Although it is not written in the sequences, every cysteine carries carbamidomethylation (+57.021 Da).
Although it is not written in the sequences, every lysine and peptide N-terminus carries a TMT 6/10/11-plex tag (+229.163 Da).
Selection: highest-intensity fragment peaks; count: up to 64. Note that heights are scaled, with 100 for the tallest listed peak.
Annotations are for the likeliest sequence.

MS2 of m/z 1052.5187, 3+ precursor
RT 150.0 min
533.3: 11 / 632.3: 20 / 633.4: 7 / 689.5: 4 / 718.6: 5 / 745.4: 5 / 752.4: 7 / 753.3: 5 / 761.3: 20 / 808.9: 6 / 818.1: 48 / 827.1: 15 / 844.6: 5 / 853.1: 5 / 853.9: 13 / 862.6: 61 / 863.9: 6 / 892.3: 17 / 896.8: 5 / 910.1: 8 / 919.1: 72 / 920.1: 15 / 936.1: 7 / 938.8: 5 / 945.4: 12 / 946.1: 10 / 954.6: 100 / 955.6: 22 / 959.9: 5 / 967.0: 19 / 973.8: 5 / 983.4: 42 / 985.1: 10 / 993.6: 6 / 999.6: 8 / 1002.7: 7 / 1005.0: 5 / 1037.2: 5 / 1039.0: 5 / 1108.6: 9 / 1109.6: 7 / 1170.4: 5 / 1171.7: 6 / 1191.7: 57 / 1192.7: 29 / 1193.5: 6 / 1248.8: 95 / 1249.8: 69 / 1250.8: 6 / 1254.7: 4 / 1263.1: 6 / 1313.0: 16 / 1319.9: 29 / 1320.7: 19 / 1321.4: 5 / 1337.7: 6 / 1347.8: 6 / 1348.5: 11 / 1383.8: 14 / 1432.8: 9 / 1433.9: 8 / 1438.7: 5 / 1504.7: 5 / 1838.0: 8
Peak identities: [(533.3, "y5"), (745.4, "y7 +IV"), (1191.7, "y11"), (1248.8, "y12 +G"), (1319.9, "y13 +A"), (1432.8, "y14 +I"), (752.4, "y15 2+ +A"), (808.9, "y16 2+ +L"), (967.0, "y20 2+"), (892.3, "b5"), (993.6, "b6 +T"), (1108.6, "b7 +D"), (1337.7, "b10 +N[+0.9840]GG"), (1438.7, "b11 +T"), (827.1, "b13 2+ +TL"), (862.6, "b14 2+ +A"), (919.1, "b15 2+ +I"), (954.6, "b16 2+ +A"), (983.4, "b17 2+ +G"), (1347.8, "b24 2+"), (945.4, "b16-H2O 2+"), (632.3, "y6 or b3"), (853.9, "b14-H2O 2+ or b14-NH3 2+"), (1109.6, "b7 isotope"), (1192.7, "y11 isotope"), (1249.8, "y12 isotope"), (1320.7, "y13 isotope"), (1433.9, "y14 isotope")]
Possible sequences:
#1 EWSPYTDN[+0.9840]GGTTLAIAGPDYAIVAADTR (0.95)
Error: +1.4 ppm
Cleavages seen: 15 of 27
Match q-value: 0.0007
Species: Paratrimastix pyriformis
Measured neutral mass: 3154.534 Da

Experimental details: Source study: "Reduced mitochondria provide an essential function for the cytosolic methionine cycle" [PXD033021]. Organism of origin: Paratrimastix pyriformis. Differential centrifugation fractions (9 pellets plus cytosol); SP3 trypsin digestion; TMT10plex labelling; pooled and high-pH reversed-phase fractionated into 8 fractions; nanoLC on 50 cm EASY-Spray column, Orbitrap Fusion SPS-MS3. Experimental condition: material: cells; tmt channels: differential centrifugation subcellular fractions (LOPIT). Proteolysis was carried out with trypsin. Measured on Orbitrap Fusion (CID). MS2 resolution: low (0.5 m/z tolerance).